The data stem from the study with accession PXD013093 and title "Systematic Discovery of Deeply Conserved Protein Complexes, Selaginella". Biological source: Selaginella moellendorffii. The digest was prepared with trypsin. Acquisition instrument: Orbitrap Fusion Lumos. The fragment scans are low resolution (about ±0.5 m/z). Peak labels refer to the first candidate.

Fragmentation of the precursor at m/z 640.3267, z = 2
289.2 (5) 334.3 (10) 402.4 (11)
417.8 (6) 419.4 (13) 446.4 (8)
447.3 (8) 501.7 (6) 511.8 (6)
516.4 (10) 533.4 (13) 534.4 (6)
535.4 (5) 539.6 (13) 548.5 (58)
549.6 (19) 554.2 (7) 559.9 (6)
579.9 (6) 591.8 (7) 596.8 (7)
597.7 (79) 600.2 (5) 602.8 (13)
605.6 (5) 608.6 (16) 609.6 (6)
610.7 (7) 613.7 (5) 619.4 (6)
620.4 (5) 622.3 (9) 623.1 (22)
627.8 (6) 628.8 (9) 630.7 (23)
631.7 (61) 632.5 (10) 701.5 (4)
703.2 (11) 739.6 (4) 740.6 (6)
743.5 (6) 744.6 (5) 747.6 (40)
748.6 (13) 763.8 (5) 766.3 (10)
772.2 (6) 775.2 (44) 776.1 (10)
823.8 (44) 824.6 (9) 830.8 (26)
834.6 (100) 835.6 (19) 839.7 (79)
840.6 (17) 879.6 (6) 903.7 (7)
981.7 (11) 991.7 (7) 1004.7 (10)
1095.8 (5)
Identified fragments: 289.2 [y2 +NR], 402.4 [y3 +L], 747.6 [y6 +PTF], 834.6 [y7 +S], 981.7 [y8 +M(ox)], 1095.8 [y9 +N], 548.5 [y9(2+)], 446.4 [b4], 533.4 [b5 +S], 991.7 [b9], 539.6 [y9-H2O(2+)], 516.4 [b5-NH3], 631.7 [precursor-H2O(2+)], 534.4 [b5 iso1], 748.6 [y6 iso1], 835.6 [y7 iso1]
Likeliest peptide: ALNM(ox)SPTFLNR (confident, 99%)
Mods: oxidation on M4
Elemental formula: C55H90N16O17S
Theoretical neutral mass: 1278.6391 Da
Precursor mass error: -0.2 ppm
Bond coverage: 6 of 10
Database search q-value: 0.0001
Stretches of unproven order: A1-L2, P6-F8, N10-R11